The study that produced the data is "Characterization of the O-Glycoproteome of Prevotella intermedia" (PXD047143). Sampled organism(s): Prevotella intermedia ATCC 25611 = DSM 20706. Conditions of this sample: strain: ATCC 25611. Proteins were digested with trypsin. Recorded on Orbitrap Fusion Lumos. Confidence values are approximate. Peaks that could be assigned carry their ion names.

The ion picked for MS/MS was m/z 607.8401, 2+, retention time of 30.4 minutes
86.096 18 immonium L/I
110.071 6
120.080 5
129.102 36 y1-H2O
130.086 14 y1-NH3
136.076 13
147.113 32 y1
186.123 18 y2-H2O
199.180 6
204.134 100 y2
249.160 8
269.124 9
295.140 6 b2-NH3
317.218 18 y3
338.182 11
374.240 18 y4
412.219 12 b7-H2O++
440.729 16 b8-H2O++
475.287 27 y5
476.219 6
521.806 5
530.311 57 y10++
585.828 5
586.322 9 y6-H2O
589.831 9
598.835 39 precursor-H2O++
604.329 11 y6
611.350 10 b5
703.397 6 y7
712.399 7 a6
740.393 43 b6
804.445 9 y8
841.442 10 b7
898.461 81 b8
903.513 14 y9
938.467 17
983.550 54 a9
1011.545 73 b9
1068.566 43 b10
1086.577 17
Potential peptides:
1. [+26.0157]-ERVTVETGLGK, probability 0.75
Observed mass: 1213.666 Da